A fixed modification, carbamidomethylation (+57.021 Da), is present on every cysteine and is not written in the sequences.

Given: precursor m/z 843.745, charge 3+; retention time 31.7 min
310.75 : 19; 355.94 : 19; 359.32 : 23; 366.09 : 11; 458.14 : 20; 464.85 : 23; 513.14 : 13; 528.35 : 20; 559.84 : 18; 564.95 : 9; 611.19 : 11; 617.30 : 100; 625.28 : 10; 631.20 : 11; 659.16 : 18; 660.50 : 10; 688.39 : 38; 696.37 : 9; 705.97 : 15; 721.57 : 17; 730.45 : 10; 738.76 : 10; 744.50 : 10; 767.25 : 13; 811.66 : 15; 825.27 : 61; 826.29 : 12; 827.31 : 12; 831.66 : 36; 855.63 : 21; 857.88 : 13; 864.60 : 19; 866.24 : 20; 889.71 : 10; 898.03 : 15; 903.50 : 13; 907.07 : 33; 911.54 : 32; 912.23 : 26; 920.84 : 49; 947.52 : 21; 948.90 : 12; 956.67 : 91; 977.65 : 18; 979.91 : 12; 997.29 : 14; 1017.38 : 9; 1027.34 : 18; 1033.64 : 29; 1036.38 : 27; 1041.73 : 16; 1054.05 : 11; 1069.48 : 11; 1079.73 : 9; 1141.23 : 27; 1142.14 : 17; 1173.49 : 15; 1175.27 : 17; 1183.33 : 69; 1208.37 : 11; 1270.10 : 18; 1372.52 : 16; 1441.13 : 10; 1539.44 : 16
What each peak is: y6 = 617.30, y7 = 688.39, y15 2+ = 730.45, y19 2+ = 979.91, y20 2+ = 1036.38, b4 = 458.14, b8 = 907.07, b18 2+ = 956.67, b6-H2O = 625.28, b20-H2O 2+ = 1033.64, b13 2+ or y15-H2O 2+ = 721.57, b10 or b23-H2O 2+ = 1183.33
Suggested sequence: ETVQNATYYINGSEASLAGNPTTK
Estimated probability: 0.90
Also possible: n/a
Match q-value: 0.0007
Protein: BREX system P-loop protein BrxC (C8U37_11465, A0A2T5IHR1)
Species: Trichococcus patagoniensis
Observed mass: 2528.213 Da
Residues whose order the peaks leave open: E1-Q4, A6-Y8, I10-L17, G19-K24

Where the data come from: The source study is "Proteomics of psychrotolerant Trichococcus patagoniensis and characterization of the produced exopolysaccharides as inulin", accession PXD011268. This one is from Trichococcus patagoniensis. Recorded for this sample: strain: DSM 18806T; material: cells; treatment: growth at 30 °C; extract: French press lysate, in-gel tryptic digest; fraction: gel slice d. Peptides were generated by digestion with trypsin. Instrument used: LTQ Orbitrap. Fragmentation used: CID. Fragments were measured at unit resolution, so match them within 0.5 m/z.